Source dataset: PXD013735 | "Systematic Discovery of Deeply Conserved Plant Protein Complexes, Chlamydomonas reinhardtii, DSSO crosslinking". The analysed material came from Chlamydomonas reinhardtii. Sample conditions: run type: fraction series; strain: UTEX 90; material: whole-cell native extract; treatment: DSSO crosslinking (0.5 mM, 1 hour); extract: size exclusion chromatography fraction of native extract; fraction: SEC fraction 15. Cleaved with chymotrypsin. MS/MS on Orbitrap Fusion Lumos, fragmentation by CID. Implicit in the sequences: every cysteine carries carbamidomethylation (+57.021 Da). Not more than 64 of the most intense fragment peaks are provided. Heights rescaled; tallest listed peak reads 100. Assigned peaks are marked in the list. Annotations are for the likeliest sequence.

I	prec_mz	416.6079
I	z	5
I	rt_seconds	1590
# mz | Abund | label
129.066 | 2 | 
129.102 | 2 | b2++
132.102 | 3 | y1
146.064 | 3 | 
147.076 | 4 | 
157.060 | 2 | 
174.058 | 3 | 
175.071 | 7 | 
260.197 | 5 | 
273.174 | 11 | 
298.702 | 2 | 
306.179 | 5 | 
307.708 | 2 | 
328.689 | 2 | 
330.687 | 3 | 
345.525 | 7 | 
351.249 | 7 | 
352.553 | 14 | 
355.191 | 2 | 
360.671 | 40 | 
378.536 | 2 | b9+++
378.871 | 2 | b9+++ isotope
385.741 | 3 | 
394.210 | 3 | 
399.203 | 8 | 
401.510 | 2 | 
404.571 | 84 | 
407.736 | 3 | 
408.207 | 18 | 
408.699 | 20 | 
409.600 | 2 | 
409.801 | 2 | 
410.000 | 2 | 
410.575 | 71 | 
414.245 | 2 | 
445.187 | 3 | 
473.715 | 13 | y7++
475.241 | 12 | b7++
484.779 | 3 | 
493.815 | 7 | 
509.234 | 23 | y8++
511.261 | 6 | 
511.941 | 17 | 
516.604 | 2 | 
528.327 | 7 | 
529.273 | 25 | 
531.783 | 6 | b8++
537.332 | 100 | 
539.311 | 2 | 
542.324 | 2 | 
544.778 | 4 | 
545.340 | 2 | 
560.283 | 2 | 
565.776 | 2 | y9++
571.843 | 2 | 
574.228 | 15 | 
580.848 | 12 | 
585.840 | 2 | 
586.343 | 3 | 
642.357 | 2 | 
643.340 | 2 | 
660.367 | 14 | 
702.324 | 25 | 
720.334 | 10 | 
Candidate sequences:
1. KKERYDEIANEM[Oxidation]RHML, 60%
2. KKERYDEIANEMRHM[Oxidation]L, 25%
The site of the modification is ambiguous.
Measured neutral mass: 2078.003 Da